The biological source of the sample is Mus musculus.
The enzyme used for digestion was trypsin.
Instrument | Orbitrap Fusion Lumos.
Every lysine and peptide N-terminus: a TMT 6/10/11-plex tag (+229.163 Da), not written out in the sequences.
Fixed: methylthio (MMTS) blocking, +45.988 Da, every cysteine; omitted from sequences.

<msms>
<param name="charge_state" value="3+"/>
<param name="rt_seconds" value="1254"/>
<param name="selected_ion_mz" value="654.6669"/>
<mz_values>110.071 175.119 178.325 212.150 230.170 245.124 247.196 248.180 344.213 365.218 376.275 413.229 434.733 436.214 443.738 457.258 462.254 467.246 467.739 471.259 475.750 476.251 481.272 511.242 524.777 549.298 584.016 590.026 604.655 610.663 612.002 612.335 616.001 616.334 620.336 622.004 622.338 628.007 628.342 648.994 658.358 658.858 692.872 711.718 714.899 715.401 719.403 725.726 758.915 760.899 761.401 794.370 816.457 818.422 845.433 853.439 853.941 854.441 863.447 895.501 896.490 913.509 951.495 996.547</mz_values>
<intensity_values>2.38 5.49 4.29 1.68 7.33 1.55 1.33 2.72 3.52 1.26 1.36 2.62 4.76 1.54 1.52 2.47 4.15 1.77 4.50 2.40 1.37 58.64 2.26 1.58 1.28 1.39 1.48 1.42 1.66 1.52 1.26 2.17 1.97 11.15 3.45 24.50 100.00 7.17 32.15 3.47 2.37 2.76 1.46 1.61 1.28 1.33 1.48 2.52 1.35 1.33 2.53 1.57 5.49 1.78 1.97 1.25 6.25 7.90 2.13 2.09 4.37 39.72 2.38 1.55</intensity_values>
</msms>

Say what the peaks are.
H immonium at 110.071; y1 at 175.119; whole tag at 230.170; y2-17 at 245.124; b1 at 344.213; int. PPVA at 365.218; b6(2+) at 434.733; y4 at 436.214; y9(2+) at 457.258; b7-98(2+) at 476.251; b2 at 481.272; b8-98(2+) at 524.777; y5 at 549.298; y6 at 620.336; precursor-98(3+) at 622.004; b11-98(2+) at 658.358; b11-98(2+)+i at 658.858; b12-98(2+) at 714.899; b12-98(2+)+i at 715.401; y7 at 719.403; y15-98(2+) at 760.899; y8 at 816.457; y9-18 at 895.501; y9-17 at 896.490; y9 at 913.509; b7-98 at 951.495; y10-98 at 996.547

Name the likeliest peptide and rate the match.
NHSGSRT[Phospho]PPVALSSSR
Match confidence: 98%

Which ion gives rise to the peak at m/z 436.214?
m/z 436.214 corresponds to y4, i.e. the last 4 residues (SSSR), charge 1+.

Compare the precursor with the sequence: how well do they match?
Theory gives m/z 654.6634; the error is then +5.4 ppm.